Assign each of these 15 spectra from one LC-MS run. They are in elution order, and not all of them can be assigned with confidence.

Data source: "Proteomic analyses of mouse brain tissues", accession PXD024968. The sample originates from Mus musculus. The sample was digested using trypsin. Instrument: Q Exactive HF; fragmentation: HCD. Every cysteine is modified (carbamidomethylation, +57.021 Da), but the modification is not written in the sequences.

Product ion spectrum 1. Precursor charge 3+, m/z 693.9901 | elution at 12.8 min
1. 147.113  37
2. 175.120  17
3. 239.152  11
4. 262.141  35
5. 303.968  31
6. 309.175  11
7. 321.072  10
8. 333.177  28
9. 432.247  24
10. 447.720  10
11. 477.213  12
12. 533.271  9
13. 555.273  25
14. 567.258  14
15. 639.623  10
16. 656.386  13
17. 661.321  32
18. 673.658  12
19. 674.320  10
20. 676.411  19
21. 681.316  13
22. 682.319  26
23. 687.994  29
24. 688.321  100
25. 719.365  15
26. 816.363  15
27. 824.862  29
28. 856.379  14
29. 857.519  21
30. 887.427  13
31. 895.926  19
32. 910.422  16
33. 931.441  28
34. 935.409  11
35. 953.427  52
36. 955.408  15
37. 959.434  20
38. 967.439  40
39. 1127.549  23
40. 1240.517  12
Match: QKQREEQAEPDGTEVADK and a sodium ion in place of a proton (+21.982 Da), position not fixed by the fragments
Confidence: 0.40
Competing matches: other 0.60
What each peak is: y1 at 147.113, b2-18 at 239.152, y2 at 262.141, y3 at 333.177, y4 at 432.247, y9(2+) at 477.213, b9-18(2+) at 555.273, b11(2+) at 681.316, prec-18(3+) at 687.994, prec-17(3+) at 688.321, y7 at 719.365, b14-17(2+) at 816.363, b14(2+) at 824.862, y8 at 856.379, b7-17 at 910.422, y9-18 at 935.409, y9 at 953.427, b17(2+) at 967.439, b9 at 1127.549

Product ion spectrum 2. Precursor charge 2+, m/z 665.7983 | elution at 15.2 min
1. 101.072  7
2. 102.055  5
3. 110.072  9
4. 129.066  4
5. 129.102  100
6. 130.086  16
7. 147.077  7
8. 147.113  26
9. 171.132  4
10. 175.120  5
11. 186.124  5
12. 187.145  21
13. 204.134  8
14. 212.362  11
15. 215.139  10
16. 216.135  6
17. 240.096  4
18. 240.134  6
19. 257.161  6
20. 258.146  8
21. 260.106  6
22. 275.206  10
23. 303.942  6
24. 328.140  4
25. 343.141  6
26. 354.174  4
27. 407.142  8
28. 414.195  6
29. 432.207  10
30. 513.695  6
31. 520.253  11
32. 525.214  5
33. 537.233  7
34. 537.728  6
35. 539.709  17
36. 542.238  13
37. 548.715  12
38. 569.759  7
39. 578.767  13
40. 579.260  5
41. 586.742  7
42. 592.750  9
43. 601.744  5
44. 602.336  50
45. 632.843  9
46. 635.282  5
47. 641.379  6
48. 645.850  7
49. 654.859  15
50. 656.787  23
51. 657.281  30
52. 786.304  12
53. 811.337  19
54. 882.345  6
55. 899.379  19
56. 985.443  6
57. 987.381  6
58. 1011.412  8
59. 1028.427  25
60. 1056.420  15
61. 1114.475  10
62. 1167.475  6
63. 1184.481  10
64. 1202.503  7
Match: SSKELEDMNQK and a sodium ion in place of a proton (+21.982 Da), position not fixed by the fragments
Confidence: 0.90
What each peak is: imm(Q) at 101.072, imm(E) at 102.055, y1-18 at 129.102, y1-17 at 130.086, a2 at 147.077, y1 at 147.113, y2-18 at 257.161, y2-17 at 258.146, b4-18 at 414.195, b4 at 432.207, y4 at 520.253, y9-18(2+) at 569.759, y9(2+) at 578.767, b10(2+) at 592.750, y5 at 635.282, prec-18(2+) at 656.787, prec-17(2+) at 657.281, y6 at 786.304, b7 at 811.337, y7 at 899.379, y8-17 at 1011.412, y8 at 1028.427, b9 at 1056.420, b10-17 at 1167.475, b10 at 1184.481

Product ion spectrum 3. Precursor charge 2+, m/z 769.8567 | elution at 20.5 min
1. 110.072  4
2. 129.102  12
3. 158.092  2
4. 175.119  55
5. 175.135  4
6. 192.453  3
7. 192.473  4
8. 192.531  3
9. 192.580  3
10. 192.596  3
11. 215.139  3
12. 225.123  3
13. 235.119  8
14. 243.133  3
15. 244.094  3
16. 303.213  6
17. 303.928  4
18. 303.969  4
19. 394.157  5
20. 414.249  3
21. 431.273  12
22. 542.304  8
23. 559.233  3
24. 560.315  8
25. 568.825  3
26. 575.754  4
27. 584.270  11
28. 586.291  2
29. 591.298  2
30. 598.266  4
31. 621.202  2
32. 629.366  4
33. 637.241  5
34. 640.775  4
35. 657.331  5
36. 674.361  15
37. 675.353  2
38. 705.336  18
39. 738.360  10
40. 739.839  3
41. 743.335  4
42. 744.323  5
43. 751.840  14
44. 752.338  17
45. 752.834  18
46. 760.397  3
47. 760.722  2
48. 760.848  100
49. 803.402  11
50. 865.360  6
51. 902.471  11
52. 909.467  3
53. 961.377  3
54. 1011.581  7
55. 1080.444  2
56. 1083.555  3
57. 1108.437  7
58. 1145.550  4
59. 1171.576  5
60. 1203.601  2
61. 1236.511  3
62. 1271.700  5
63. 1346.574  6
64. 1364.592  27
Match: ELENEVENEQKR with a sodium ion in place of a proton (+21.982 Da) (unlocalised)
Confidence: 0.90
What each peak is: y1-17 at 158.092, y1 at 175.119, a2 at 215.139, b2-18 at 225.123, b2 at 243.133, int. NE at 244.094, y2 at 303.213, b3 at 394.157, y3-17 at 414.249, y3 at 431.273, y4-18 at 542.304, y4 at 560.315, b5 at 637.241, y5-17 at 657.331, y5 at 674.361, y11(2+) at 705.336, prec-18(2+) at 760.848, y6 at 803.402, b7 at 865.360, y7 at 902.471, b8-18 at 961.377, a9 at 1080.444, b9 at 1108.437, y9 at 1145.550, b10 at 1236.511, b11-18 at 1346.574, b11 at 1364.592

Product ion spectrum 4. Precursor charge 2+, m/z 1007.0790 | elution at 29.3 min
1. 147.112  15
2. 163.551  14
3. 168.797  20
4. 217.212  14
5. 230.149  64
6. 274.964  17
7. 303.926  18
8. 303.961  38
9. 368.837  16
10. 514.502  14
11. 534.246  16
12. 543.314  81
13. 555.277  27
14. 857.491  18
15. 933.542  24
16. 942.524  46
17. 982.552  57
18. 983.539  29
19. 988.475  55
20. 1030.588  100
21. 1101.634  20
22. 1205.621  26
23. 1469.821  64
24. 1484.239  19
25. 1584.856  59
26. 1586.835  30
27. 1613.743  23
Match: VVTKPKEEAPPPPVPEVAK via the M+1 peak
Confidence: 0.90
Mods: none
What each peak is: y1 at 147.112, int. TK at 230.149, y5 at 543.314, int. PKEEA at 555.277, y9 at 933.542, b9 at 982.552, y10 at 1030.588, y11 at 1101.634, b14 at 1469.821, y15 at 1584.856

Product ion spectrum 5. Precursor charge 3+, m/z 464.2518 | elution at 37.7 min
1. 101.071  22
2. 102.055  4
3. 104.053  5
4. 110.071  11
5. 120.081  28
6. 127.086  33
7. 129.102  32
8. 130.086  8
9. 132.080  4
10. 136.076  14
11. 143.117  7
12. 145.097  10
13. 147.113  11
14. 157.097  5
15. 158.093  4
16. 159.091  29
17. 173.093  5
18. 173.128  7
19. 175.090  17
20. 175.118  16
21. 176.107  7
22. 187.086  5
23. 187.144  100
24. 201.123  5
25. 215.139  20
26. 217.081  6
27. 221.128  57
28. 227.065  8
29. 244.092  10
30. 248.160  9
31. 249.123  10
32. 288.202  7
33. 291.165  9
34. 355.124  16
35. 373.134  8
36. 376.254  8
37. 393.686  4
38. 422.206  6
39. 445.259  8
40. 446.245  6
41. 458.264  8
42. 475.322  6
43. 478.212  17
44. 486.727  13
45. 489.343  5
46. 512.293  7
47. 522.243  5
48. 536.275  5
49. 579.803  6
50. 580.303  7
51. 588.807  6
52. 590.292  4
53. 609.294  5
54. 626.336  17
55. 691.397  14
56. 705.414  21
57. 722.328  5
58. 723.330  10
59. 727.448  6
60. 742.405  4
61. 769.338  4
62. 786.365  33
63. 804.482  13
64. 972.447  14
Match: TLEDQLSEVKTK
Confidence: 0.55
Competing matches: TLEDQVSELKTK 0.35
The fragments do not clearly separate these candidates.
What each peak is (top candidate): imm(Q) at 101.071, imm(E) at 102.055, y1-18 at 129.102, y1-17 at 130.086, y1 at 147.113, a2 at 187.144, b2 at 215.139, y2 at 248.160, int. EDQ-18 at 355.124, int. EDQ at 373.134, y3 at 376.254, y8-17(2+) at 458.264, y4 at 475.322, y10-18(2+) at 579.803, y10-18(2+)+i at 580.303, y10(2+) at 588.807, y6 at 691.397, y7 at 804.482

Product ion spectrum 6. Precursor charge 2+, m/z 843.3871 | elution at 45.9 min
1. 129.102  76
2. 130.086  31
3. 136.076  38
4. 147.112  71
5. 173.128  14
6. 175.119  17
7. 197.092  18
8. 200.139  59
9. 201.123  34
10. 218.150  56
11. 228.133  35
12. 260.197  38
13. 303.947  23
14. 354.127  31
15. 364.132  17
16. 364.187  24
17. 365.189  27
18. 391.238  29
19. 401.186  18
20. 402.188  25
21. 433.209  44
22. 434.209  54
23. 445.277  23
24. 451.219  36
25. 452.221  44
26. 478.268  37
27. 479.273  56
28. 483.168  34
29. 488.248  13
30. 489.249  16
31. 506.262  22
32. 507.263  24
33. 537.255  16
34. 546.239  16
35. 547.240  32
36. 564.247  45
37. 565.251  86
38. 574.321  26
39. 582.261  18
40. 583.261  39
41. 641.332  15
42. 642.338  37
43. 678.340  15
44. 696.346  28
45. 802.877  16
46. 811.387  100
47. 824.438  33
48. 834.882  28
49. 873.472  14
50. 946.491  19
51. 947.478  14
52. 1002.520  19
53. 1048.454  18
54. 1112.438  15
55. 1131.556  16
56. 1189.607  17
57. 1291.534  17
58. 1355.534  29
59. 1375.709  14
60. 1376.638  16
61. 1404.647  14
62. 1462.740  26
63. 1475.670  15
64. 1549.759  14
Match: NLTEEM(+15.99)AGLDENIAK + a sodium ion in place of a proton (+21.982 Da) (site open)
Confidence: 0.40
Competing matches: other 0.60
What each peak is: y1-18 at 129.102, y1-17 at 130.086, y1 at 147.112, a2 at 200.139, y2-17 at 201.123, y2 at 218.150, b2 at 228.133, y4 at 445.277, y5 at 574.321, prec-64(2+) at 811.387, prec-17(2+) at 834.882, b10-64 at 1048.454, b10 at 1112.438, b12-64 at 1291.534, b12 at 1355.534

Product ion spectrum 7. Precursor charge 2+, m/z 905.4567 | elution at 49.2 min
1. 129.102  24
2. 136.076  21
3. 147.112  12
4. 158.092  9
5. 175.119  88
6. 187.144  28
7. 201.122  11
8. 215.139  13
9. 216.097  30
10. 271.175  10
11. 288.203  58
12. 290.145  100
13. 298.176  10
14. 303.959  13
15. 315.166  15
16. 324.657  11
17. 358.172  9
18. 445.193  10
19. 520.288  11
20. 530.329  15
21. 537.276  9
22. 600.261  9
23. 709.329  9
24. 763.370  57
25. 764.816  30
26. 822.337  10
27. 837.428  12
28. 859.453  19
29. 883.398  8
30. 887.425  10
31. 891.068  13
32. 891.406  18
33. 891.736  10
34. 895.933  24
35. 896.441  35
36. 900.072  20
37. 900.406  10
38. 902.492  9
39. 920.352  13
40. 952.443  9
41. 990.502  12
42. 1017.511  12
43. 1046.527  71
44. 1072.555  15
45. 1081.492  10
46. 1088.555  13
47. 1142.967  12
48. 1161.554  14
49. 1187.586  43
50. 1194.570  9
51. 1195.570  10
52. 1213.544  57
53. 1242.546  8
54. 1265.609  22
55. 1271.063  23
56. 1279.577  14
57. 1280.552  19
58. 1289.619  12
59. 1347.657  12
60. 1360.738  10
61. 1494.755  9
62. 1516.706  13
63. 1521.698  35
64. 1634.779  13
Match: YSLRQDGAVCELEIR via the M+1 peak
Confidence: 0.99
Mods: only the fixed ones
What each peak is: imm(Y) at 136.076, y1-17 at 158.092, y1 at 175.119, y2-17 at 271.175, y2 at 288.203, b4 at 520.288, y4 at 530.329, b6 at 763.370, prec-17(2+) at 896.441, b9 at 990.502, y9 at 1046.527, y10 at 1161.554, b11 at 1279.577, y11 at 1289.619, b13 at 1521.698, b14 at 1634.779

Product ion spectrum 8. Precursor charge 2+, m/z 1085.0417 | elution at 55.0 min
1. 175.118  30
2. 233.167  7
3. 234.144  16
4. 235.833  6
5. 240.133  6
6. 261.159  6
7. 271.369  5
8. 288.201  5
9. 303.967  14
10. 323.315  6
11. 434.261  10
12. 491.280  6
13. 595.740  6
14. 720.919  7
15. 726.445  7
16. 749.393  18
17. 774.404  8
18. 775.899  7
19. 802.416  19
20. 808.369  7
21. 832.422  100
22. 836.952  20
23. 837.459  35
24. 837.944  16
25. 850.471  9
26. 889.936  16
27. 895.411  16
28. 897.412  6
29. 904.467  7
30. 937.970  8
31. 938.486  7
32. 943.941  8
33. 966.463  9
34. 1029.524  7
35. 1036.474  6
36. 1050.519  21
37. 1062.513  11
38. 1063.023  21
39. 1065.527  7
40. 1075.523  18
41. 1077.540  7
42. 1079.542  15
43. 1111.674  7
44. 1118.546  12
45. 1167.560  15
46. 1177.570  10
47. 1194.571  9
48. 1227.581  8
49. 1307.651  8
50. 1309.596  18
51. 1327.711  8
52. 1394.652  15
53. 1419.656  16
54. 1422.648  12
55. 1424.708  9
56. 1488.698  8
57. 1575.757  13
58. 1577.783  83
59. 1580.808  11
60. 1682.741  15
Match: FIEDLRSQEATEGTMATLR via the M+1 peak
Confidence: 0.99
Mods: none
What each peak is: y1 at 175.118, a2 at 233.167, b2 at 261.159, y2 at 288.201, y7 at 749.393, b6 at 774.404, y15(2+) at 832.422, y16(2+) at 889.936, y10 at 1050.519, prec-18(2+) at 1075.523, b9 at 1118.546, y13 at 1394.652, b12 at 1419.656

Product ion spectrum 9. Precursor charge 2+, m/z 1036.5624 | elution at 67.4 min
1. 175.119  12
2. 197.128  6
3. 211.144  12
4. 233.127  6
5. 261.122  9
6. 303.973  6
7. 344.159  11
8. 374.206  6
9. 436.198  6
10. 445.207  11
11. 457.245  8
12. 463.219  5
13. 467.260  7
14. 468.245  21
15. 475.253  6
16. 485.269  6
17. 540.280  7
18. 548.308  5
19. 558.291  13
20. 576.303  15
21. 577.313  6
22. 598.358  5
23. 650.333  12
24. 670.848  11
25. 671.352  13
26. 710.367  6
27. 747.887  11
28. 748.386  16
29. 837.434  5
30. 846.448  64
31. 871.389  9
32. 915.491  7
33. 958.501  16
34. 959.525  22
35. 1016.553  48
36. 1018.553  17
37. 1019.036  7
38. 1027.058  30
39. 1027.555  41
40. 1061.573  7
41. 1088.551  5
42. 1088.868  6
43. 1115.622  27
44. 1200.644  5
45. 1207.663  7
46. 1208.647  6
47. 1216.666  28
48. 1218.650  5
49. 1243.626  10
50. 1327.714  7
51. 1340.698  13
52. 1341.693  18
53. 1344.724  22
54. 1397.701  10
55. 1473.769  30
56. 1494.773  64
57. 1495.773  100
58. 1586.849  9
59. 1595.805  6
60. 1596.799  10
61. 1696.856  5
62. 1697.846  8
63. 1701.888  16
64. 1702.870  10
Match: QLKDIEQTVGLPVTLTCR via the M+1 peak
Confidence: 0.99
Mods: only the fixed ones
What each peak is: y1 at 175.119, int. PV at 197.128, int. LP at 211.144, y3 at 436.198, b4-18 at 467.260, b4-17 at 468.245, b4 at 485.269, b5 at 598.358, y5 at 650.333, b6-17 at 710.367, b7-18 at 837.434, y7 at 846.448, y16(2+) at 915.491, y8 at 959.525, y9 at 1016.553, prec-18(2+) at 1027.058, prec-17(2+) at 1027.555, y10 at 1115.622, b11-18 at 1207.663, b11-17 at 1208.647, y11 at 1216.666, y12-17 at 1327.714, y12 at 1344.724, y13 at 1473.769, y14 at 1586.849, y15 at 1701.888

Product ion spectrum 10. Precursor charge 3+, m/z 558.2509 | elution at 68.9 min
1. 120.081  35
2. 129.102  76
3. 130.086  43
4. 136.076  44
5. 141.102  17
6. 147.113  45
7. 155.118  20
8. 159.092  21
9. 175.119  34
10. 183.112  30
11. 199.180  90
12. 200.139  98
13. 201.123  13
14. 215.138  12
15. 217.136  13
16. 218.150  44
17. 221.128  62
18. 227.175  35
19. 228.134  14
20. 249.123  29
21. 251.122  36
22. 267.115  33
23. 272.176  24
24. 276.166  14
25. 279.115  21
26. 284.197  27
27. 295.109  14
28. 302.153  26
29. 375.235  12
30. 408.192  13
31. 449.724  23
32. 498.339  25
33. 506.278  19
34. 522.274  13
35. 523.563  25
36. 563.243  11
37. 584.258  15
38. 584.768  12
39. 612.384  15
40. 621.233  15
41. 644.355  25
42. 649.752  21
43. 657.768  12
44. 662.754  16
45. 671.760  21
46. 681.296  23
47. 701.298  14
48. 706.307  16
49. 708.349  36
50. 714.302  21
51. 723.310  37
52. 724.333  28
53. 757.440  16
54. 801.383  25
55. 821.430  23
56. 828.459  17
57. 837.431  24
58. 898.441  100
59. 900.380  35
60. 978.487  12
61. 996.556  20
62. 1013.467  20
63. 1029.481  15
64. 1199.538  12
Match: NLTEEMAGLDETIAK + a calcium ion in place of two protons (+37.947 Da) (site open)
Confidence: 0.40
Competing matches: other 0.60
What each peak is: y1-18 at 129.102, y1-17 at 130.086, y1 at 147.113, a2 at 200.139, y2-17 at 201.123, y2 at 218.150, b2 at 228.134, y6 at 714.302, y13(2+) at 723.310

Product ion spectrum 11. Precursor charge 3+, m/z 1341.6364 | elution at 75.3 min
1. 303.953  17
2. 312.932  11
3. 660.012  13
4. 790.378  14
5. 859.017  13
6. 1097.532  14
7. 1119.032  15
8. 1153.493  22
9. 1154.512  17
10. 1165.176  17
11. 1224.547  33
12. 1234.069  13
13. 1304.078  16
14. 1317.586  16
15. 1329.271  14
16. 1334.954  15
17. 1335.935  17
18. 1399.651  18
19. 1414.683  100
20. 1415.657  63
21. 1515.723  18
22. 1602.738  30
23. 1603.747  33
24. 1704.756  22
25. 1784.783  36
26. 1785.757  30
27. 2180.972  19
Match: EFIERDFSEAPSFTQPLADHTSTPGYSTQLFCSVR via the M+2 peak
Confidence: 0.50
Competing matches: EFIERDFSEAPSFTQ(+0.98)PLADHTSTPGYSTQLFCSVR via the M+1 peak 0.10; other 0.40
The extra dalton could be deamidation or an isotope peak.
What each peak is (top candidate): b6 at 790.378, y9 at 1097.532, y20(2+) at 1119.032, b9 at 1153.493, b10 at 1224.547, b23(2+) at 1304.078, prec-18(3+) at 1334.954, y12 at 1414.683, y13 at 1515.723, y14 at 1602.738, y14+i at 1603.747, b15 at 1784.783, b19 at 2180.972

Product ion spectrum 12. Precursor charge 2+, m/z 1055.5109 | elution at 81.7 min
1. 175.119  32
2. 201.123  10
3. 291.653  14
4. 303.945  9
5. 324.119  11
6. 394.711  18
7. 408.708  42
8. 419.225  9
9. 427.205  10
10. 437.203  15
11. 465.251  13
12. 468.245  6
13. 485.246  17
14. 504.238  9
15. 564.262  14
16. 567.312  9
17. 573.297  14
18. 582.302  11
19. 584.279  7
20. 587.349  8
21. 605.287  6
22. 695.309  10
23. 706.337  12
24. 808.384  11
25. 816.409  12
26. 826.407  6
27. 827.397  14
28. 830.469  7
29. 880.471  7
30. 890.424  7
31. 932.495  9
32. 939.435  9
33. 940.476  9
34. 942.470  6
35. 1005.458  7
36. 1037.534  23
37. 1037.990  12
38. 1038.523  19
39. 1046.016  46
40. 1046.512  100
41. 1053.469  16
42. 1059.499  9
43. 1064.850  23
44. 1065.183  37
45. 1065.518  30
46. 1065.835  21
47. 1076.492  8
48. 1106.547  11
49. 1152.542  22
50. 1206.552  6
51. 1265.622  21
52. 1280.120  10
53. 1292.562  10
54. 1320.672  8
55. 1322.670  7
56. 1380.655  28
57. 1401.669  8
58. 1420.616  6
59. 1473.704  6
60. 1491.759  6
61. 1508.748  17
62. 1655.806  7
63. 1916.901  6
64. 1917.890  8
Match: Q(+0.98)PDLFKDIVNMLMHHDR
Confidence: 0.70
Competing matches: QPDLFKDIVNMLMHHDR via the M+1 peak 0.20
The extra dalton could be deamidation or an isotope peak.
What each peak is (top candidate): y1 at 175.119, b3-18 at 324.119, y3 at 427.205, b4-18 at 437.203, y4 at 564.262, b5-18 at 584.279, y5 at 695.309, y6 at 808.384, b7-18 at 827.397, y7 at 939.435, b8-18 at 940.476, y15(2+) at 942.470, prec-18(2+) at 1046.512, y8 at 1053.469, y9 at 1152.542, y10 at 1265.622, y11 at 1380.655, y12 at 1508.748, y13 at 1655.806, b16-18 at 1917.890

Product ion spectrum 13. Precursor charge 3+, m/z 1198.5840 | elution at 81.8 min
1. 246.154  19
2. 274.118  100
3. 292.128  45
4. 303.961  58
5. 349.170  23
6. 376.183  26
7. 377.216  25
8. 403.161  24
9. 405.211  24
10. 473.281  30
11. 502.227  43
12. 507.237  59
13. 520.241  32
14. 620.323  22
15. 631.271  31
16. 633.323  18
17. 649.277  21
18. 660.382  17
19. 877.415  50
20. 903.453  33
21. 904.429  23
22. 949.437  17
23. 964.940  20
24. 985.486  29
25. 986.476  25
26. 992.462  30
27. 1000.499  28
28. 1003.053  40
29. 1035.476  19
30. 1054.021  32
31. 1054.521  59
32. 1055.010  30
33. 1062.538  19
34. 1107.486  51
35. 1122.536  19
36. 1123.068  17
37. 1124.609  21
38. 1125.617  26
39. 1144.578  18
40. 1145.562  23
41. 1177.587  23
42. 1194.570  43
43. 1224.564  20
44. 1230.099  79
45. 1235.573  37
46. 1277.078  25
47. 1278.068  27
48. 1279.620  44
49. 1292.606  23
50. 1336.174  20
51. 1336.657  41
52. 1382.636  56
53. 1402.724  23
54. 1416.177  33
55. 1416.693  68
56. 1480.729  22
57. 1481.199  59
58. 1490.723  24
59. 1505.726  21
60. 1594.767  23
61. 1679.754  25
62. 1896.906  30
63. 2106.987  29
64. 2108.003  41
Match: GSFIDLECIVAGSHPISIQWFKDDQEISASDK via the M+1 peak
Confidence: 0.99
Mods: only the fixed ones
What each peak is: b3-18 at 274.118, b3 at 292.128, y3 at 349.170, int. FID at 376.183, a4 at 377.216, int. LEC at 403.161, b4 at 405.211, b5-18 at 502.227, y5 at 507.237, b5 at 520.241, y6 at 620.323, b6 at 633.323, y8 at 877.415, y9 at 992.462, b9 at 1035.476, y18(2+) at 1054.021, y18(2+)+i at 1054.521, y10 at 1107.486, y19(2+) at 1122.536, y21(2+) at 1194.570, y22(2+) at 1230.099, y11 at 1235.573, y23(2+) at 1279.620, b23-17(2+) at 1292.606, y24(2+) at 1336.174, y12 at 1382.636, y25(2+) at 1416.177, y26(2+) at 1480.729, y28(2+) at 1594.767, y14-17 at 1679.754, y16 at 1896.906

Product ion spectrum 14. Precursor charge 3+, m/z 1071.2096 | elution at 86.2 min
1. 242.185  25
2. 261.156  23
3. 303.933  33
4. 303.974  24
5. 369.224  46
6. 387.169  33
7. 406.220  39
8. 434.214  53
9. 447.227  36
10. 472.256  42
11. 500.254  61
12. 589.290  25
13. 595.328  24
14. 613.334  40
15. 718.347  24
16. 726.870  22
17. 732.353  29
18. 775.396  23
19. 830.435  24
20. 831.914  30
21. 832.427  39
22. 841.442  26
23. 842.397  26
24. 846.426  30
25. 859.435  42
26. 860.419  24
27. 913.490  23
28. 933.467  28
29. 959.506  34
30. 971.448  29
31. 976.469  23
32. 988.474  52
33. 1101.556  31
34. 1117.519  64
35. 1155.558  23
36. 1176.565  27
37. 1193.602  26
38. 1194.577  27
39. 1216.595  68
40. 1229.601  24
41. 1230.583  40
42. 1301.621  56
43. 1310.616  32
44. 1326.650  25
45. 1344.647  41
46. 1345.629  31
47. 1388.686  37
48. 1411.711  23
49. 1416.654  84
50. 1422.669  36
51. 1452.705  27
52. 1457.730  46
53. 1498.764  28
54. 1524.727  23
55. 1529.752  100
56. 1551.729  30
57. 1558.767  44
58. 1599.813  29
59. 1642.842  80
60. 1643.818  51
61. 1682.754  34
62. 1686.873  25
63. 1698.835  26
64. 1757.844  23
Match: GAPAHPGLAELGHMLAQTLQDLENQGINTGR via the M+2 peak
Confidence: 0.90
Mods: none
What each peak is: a5 at 406.220, b5 at 434.214, y4 at 447.227, b15(2+) at 726.870, y8-17 at 842.397, y8 at 859.435, b19(2+) at 933.467, y9-17 at 971.448, y9 at 988.474, y10 at 1101.556, y11 at 1216.595, y12-18 at 1326.650, y12 at 1344.647, y26(2+) at 1388.686, b15 at 1452.705, y13 at 1457.730, y14 at 1558.767, y16 at 1757.844

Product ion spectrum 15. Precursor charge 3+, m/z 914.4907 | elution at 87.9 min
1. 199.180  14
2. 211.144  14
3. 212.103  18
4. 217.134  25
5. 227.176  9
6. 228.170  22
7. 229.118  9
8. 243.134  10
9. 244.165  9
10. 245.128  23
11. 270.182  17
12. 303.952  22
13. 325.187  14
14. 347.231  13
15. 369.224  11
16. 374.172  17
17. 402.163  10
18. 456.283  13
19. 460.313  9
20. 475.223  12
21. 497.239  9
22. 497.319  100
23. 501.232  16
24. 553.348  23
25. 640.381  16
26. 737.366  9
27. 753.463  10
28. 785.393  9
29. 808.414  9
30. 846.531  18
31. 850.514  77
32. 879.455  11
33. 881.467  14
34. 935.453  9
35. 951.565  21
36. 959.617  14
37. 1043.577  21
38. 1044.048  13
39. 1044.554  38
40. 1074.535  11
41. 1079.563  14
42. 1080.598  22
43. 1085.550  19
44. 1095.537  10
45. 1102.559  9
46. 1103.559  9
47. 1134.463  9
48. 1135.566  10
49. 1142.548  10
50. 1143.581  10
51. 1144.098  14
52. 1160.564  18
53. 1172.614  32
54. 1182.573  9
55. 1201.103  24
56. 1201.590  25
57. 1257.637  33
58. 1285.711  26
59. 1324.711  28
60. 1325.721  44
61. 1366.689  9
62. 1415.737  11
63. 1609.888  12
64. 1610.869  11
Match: VKLDQAGEVLYQACNAITTAILTVK + a sodium ion in place of a proton (+21.982 Da) (site open)
Confidence: 0.40
Competing matches: other 0.60
What each peak is: b2-17 at 211.144, b2 at 228.170, y3 at 347.231, b4 at 456.283, y4 at 460.313, y8 at 846.531, y16-18(2+) at 881.467, y9 at 959.617, y19(2+) at 1044.048, y20(2+) at 1079.563, y21(2+) at 1143.581, y22(2+) at 1201.103, y23(2+) at 1257.637, b12 at 1366.689